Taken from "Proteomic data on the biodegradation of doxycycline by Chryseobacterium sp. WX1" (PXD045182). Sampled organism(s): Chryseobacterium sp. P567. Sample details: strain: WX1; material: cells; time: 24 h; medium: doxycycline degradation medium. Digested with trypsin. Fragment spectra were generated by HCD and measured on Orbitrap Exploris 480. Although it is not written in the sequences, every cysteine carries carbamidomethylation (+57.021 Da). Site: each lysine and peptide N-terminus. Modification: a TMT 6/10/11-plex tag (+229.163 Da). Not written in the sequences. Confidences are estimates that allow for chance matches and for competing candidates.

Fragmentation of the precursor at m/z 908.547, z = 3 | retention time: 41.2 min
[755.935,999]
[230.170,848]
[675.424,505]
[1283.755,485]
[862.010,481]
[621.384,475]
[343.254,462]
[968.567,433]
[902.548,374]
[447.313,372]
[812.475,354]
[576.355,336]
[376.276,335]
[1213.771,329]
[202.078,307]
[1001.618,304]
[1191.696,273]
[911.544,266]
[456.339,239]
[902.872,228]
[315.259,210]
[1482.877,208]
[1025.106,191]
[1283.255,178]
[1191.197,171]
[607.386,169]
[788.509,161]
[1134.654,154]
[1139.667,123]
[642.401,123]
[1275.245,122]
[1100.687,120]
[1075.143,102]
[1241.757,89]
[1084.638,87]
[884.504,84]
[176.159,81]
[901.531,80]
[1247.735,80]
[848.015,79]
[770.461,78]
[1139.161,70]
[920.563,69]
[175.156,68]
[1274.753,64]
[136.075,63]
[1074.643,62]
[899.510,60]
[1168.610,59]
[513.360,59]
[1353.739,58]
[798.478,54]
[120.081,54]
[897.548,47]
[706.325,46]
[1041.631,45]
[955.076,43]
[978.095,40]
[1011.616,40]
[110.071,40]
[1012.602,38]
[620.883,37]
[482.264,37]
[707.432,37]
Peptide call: IIGEQNKPGDLVVNIVEAK
Probability: 99%
Also possible: nothing close
Elemental formula: C114[13C]12H214N27[15N]3O35 | Calculated mass: 2722.6202 Da | Explained intensity: 81% | Residues whose order the peaks leave open: P8-D10
Ion assignments: 230.170 -> cleaved tag, 315.259 -> a(1), 343.254 -> b(1), 376.276 -> y(1), 447.313 -> y(2), 456.339 -> b(2), 482.264 -> PGDLV internal, 513.360 -> b(3), 576.355 -> y(3), 607.386 -> y(9)^2, 621.384 -> b(7)^2, 642.401 -> b(4), 675.424 -> y(4), 755.935 -> b(10)^2, 770.461 -> b(5), 788.509 -> y(5), 812.475 -> b(11)^2, 862.010 -> b(12)^2, 884.504 -> b(6), 902.548 -> y(6), 902.872 -> p-NH3^3, 911.544 -> b(13)^2, 920.563 -> y(13)^2, 968.567 -> b(14)^2, 1001.618 -> y(7), 1025.106 -> b(15)^2, 1074.643 -> b(16)^2, 1075.143 -> b(16)^2 13C, 1100.687 -> y(8), 1134.654 -> y(17)^2, 1139.161 -> b(17)^2, 1139.667 -> b(17)^2 13C, 1191.197 -> y(18)^2, 1191.696 -> y(18)^2 13C, 1213.771 -> y(9), 1241.757 -> b(7), 1482.877 -> y(12)